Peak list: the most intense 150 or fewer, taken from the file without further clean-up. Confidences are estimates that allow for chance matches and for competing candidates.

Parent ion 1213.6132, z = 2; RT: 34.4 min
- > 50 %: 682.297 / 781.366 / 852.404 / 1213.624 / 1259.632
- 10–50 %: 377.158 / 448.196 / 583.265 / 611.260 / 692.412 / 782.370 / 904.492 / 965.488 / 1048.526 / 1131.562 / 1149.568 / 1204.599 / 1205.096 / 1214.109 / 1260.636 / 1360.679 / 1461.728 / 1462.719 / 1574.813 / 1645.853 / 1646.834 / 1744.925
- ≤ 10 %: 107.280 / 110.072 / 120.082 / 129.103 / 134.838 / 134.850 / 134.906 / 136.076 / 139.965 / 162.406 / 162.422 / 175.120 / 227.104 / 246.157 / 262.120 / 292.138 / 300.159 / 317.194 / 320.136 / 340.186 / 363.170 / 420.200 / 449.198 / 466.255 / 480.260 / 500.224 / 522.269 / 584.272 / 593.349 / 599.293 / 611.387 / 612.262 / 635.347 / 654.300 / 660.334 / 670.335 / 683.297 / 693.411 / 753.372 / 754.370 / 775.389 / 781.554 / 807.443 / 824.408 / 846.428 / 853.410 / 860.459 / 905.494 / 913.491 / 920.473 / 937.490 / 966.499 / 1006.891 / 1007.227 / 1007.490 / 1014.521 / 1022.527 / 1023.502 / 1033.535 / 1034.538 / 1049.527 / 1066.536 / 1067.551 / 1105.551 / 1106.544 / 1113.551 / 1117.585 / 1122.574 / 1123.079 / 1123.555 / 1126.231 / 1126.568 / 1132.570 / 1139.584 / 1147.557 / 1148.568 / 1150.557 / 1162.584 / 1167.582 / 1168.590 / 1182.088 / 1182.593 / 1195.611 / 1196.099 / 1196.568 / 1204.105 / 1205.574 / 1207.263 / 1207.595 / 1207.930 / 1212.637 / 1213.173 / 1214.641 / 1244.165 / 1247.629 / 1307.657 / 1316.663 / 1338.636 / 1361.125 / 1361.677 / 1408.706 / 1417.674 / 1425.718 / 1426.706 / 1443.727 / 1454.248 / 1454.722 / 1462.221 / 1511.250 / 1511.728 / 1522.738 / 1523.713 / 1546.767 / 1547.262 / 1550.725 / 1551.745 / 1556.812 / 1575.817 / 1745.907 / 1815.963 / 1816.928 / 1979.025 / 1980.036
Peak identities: 175.12 (y1 +R); 246.16 (y2 +A); 317.19 (y3 +A); 480.26 (y4 +Y); 593.35 (y5 +L); 692.41 (y6 +V); 807.44 (y7 +D); 904.49 (y8 +P); 1033.54 (y9 +E); 1162.58 (y10 +E); 1259.63 (y11 +P); 1360.68 (y12 +T); 1461.73 (y13 +T); 1574.81 (y14 +L); 1645.85 (y15 +A); 1744.93 (y16 +V); 1815.96 (y17 +A); 1979.03 (y18 +Y); 1122.57 (y21++ +HGA); 320.14 (b3 +(pyro)-QAH); 377.16 (b4 +G); 448.20 (b5 +A); 611.26 (b6 +Y); 682.30 (b7 +A); 781.37 (b8 +V); 852.40 (b9 +A); 965.49 (b10 +L); 1066.54 (b11 +T); 1167.58 (b12 +T); 1443.73 (y13-H2O); 1556.81 (y14-H2O); 1048.53 (b11-H2O); 1149.57 (b12-H2O); 1150.56 (b12-NH3); 420.20 (a5); 583.27 (a6); 654.30 (a7); 753.37 (a8); 824.41 (a9); 937.49 (a10); 1139.58 (a12); 1204.60 (prec-H2O++); 227.10 (internal PE); 300.16 (internal TTP); 363.17 (internal GAYA); 110.07 (Imm-H); 136.08 (Imm-Y); 449.20 (b5 isotope); 584.27 (a6 isotope); 612.26 (b6 isotope); 683.30 (b7 isotope); 693.41 (y6 isotope); 754.37 (a8 isotope); 782.37 (b8 isotope); 853.41 (b9 isotope); 905.49 (y8 isotope); 966.50 (b10 isotope); 1034.54 (y9 isotope); 1049.53 (b11-H2O isotope); 1123.08 (y21++ isotope); 1168.59 (b12 isotope); 1205.10 (prec-H2O++ isotope); 1260.64 (y11 isotope); 1361.68 (y12 isotope); 1462.72 (y13 isotope); 1575.82 (y14 isotope); 1980.04 (y18 isotope)
Hits:
#1 (pyro)-QAHGAYAVALTTPEEPDVLYAAR (prob. 0.99)
Formula: C109H164N28O35
Calculated mass: 2425.1914 Da
Mass error: +8.4 ppm
Bond coverage: 21 of 22
Source protein: Glutamine--fructose-6-phosphate aminotransferase [isomerizing] (glmS, Q726F2)
Position in protein: 154-176
Taxon: Nitratidesulfovibrio vulgaris
Neutral mass: 2425.212 Da

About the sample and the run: Species listed for the study: Nitratidesulfovibrio vulgaris str. Hildenborough and Methanococcus maripaludis S2. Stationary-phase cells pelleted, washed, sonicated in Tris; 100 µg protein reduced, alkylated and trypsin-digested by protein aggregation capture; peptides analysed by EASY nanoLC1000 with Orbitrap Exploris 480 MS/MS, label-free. Recorded for this sample: material: whole cells; medium: CCMA medium, anaerobic, 37 °C; time: stationary phase. Cleaved with trypsin. MS/MS on Orbitrap Exploris 480, fragmentation by HCD.